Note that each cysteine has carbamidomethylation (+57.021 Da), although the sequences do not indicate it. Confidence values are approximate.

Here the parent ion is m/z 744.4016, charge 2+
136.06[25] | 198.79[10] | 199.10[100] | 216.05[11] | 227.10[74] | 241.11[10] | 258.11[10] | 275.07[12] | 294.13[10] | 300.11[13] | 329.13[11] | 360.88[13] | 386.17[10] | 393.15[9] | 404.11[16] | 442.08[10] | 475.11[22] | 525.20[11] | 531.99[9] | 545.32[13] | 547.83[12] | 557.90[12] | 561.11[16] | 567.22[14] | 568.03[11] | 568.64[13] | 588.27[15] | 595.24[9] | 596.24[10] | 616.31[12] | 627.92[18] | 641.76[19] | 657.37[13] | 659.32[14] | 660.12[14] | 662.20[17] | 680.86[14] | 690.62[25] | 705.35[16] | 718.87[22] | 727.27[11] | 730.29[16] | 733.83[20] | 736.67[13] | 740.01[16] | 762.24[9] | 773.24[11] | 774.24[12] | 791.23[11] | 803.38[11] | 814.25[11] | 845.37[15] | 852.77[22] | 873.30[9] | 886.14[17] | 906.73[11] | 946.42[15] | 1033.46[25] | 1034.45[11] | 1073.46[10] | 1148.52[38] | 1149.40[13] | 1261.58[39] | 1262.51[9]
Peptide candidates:
#1 IILDSTDAALAEQK, probability 99%
Mods: none
Theoretical neutral mass: 1486.7879 Da
Mass error: +0.5 ppm
Cleavages seen: 11 of 13
Source protein: Uncharacterized protein (Tery_2405, Q112F1)
Location: 46-59
Protein's organism: Trichodesmium erythraeum
Neutral mass: 1486.789 Da
Order not fixed by the main ion series: Q13-K14
Identified fragments: a2 199.10 | b2 227.10 | y12 1261.58 | y11 1148.52 | y10 1033.46 | y4 475.11 | y7 730.29 | y3 404.11 | y9 946.42 | y8 845.37 | y5 588.27 | y6 659.32 | y11+i 1149.40 | y2 275.07 | y10+i 1034.45 | y2-NH3 258.11 | y3-H2O 386.17 | y12+i 1262.51

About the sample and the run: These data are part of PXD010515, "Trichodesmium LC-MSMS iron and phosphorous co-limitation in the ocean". Material from Trichodesmium erythraeum IMS101 was analysed. Experimental condition: strain: IMS101. Peptides were produced with trypsin as the protease. Data were collected on Orbitrap Fusion. MS2 resolution: low (0.5 m/z tolerance).